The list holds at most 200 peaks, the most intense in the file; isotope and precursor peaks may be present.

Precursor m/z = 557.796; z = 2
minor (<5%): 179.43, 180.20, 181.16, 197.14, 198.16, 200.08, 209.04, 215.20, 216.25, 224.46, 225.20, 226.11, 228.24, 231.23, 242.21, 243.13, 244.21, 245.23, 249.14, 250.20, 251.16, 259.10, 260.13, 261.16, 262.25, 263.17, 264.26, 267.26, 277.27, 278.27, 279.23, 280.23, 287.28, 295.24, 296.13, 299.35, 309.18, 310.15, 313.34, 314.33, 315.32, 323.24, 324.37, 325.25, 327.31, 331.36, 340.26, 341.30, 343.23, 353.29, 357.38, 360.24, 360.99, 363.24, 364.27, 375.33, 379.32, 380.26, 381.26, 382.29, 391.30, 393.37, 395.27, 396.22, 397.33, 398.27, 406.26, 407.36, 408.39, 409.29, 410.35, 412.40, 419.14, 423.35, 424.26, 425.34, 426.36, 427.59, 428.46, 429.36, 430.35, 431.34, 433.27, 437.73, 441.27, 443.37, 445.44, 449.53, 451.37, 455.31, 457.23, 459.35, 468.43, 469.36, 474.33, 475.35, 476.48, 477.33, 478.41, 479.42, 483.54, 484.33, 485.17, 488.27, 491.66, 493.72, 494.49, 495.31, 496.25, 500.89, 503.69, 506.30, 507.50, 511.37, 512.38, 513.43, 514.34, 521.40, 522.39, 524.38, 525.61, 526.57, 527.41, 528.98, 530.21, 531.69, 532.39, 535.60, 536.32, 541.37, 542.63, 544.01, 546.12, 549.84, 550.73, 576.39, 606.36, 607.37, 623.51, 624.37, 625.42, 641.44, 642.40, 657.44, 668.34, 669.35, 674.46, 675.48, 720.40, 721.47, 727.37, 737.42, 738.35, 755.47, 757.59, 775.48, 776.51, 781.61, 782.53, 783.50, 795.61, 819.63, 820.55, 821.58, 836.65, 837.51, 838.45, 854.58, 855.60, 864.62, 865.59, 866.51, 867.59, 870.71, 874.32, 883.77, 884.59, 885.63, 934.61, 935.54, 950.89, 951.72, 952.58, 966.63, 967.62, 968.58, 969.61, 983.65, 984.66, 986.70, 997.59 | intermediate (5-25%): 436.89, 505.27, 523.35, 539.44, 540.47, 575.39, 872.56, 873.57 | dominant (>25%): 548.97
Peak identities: 548.97 [p-H2O^2] | 575.39 [y5] | 872.56 [y8] | 540.47 [b5] | 436.89 [y8^2] | 873.57 [y8 isotope] | 523.35 [b5-NH3] | 243.13 [b2] | 674.46 [y6] | 576.39 [y5 isotope] | 474.33 [y4] | 424.26 [b4-NH3] | 837.51 [b8-NH3] | 226.11 [b2-NH3] | 541.37 [b5 isotope] | 675.48 [y6 isotope] | 524.38 [b5-NH3 isotope] | 838.45 [b8-NH3 isotope] | 475.35 [y4 isotope] | 425.34 [b4-NH3 isotope]
Best candidate: QNPTVTNVNK (confidence 0.99)
Elemental formula: C46H79N15O17; Monoisotopic mass: 1113.5778 Da; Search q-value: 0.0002; Protein: Alcohol dehydrogenase (CD630_30060, Q184J7); Location: 68-77; Taxon: Clostridioides difficile; Measured neutral mass: 1113.577 Da

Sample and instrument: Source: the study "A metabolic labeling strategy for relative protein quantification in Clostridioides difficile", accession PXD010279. Sample organism: Clostridioides difficile 630. Enzyme used for proteolysis: trypsin. Peptides were fragmented with CID and the spectra were recorded on LTQ Orbitrap Velos. MS2 resolution: low (0.5 m/z tolerance).